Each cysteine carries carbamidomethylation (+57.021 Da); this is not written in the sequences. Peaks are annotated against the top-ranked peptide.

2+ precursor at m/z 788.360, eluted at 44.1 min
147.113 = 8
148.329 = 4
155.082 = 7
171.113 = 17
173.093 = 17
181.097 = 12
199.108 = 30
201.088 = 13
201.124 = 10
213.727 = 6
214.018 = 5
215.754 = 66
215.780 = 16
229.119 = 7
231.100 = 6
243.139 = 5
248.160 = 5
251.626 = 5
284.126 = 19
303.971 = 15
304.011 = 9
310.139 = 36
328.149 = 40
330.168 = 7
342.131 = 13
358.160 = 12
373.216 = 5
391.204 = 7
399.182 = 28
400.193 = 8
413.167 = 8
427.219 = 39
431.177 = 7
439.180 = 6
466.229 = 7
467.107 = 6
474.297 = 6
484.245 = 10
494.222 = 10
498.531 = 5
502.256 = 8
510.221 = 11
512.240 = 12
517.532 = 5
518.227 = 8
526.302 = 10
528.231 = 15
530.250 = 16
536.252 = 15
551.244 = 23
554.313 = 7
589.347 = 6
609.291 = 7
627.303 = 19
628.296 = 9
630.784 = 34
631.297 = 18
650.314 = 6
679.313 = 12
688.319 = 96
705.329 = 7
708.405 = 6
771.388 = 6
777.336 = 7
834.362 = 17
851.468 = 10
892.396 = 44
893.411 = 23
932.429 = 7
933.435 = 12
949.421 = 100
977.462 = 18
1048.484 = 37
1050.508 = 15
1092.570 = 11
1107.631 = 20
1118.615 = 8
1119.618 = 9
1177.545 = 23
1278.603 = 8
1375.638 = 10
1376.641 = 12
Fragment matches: 155.082 int GP | 171.113 int PT-CO | 173.093 a2+ | 181.097 int PT-H2O | 199.108 int PT | 201.088 b2+ | 201.124 int EV-CO | 229.119 int EV | 231.100 int TE | 284.126 y3-H2O+ | 310.139 int EPT-H2O | 328.149 int EPT | 330.168 int TEV | 399.182 b4+ | 427.219 int PTEV | 484.245 int PTEVG | 494.222 int PCVH | 510.221 b5-H2O+ | 518.227 y5-H2O+ | 528.231 b5+ | 536.252 y5+ | 609.291 b6-H2O+ | 627.303 b6+ | 630.784 y12-H2O++ | 679.313 y13-H2O++ | 688.319 y13++ | 777.336 y7-H2O+ | 892.396 y8+ | 949.421 y9+ | 1048.484 y10+ | 1177.545 b11+ | 1278.603 y12+ | 1375.638 y13+ | 1376.641 y13+ M+1
Sequence: AEPTEVGPCVHPGEP (0.90); AEPTEVGPCVHPEGP (0.05)
These differ by one swap of neighbours.
Mods: only the fixed ones
Elemental formula: C67H102N18O24S
Bond coverage: 8 of 14
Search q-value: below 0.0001
Species: Bos taurus
Order taken from the database: A1-E2, P8-V10, P12-P15

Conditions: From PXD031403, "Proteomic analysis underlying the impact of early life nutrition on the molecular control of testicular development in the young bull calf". Source organism: Bos taurus. The sample: material: testes parenchyma. The proteins were cleaved with trypsin. Instrument: Q Exactive (fragmentation by HCD).